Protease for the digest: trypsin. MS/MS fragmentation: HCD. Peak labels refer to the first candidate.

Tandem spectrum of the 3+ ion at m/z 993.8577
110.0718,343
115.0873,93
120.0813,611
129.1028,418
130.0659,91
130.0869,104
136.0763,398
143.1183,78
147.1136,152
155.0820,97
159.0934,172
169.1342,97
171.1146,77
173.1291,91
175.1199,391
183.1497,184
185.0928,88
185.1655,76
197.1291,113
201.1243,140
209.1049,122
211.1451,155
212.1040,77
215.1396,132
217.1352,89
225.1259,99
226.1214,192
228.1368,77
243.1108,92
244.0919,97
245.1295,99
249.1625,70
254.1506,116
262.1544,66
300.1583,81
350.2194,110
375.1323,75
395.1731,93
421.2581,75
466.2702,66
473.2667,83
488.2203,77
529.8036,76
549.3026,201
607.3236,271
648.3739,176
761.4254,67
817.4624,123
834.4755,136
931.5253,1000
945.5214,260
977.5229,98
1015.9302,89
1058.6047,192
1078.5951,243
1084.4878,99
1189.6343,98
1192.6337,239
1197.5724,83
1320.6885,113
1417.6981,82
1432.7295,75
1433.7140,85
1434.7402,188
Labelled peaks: 175.1199: y1 | 262.1544: y2 | 549.3026: y5 | 648.3739: y6 | 834.4755: y8 | 931.5253: y9 | 466.2702: y9++ | 1078.5951: y10 | 1192.6337: y11 | 1320.6885: y12 | 1434.7402: y13 | 1433.7140: y26++ | 350.2194: b3 | 421.2581: b4 | 607.3236: b6 | 817.4624: b8 | 945.5214: b9 | 473.2667: b9++ | 1058.6047: b10 | 529.8036: b10++ | 1189.6343: b11 | 1432.7295: b13 | 245.1295: y2-NH3 | 1417.6981: y13-NH3 | 185.1655: a2 | 173.1291: int SL-CO | 183.1497: int PL-CO | 185.0928: int PS | 201.1243: int SL | 209.1049: int HA | 211.1451: int PL | 228.1368: int IN | 243.1108: int NQ | 244.0919: int QD | 375.1323: int MQD | 488.2203: int LMQD | 110.0718: imm H | 120.0813: imm F
Potential peptides:
1. IVHAADPLQLMQDINQNFPSVVSSLSR (confidence 90%)
Modified residues: none
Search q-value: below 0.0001
Order not fixed by the main ion series: V2-H3, A5-D6, P7-L8, Q12-D13, S20-V21, S23-L25